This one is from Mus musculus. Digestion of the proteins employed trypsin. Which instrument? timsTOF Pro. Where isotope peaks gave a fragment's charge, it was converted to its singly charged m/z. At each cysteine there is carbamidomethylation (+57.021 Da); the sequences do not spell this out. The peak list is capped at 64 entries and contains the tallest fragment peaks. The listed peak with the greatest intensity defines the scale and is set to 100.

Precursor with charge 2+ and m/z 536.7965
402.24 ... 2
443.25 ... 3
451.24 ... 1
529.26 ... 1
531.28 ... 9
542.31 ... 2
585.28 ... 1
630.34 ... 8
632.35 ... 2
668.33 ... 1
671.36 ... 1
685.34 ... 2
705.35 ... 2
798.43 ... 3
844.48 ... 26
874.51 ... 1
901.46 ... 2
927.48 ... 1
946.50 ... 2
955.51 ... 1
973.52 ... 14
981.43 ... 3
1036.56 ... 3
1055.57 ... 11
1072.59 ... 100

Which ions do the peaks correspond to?
ion	m/z
y4	402.24
y5 +E	531.28
y6 +V	630.34
y7 +K[hydroxyisobutyryl]	844.48
y8 +E	973.52
b3 +VEK[hydroxyisobutyryl]	443.25
b4 +V	542.31
b5 +E	671.36
y8-H2O	955.51
prec	1072.59

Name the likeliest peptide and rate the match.
VEK[hydroxyisobutyryl]VESPAK
Estimated confidence: 90%

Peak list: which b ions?
b3, b4 and b5.

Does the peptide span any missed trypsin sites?
There are none.

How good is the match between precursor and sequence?
Taking 536.7979 as the calculated m/z, the error equals -2.6 ppm.

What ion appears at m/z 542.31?
The signal at m/z 542.31 is annotated b4: the first 4 residues (VEKV), charge 1+.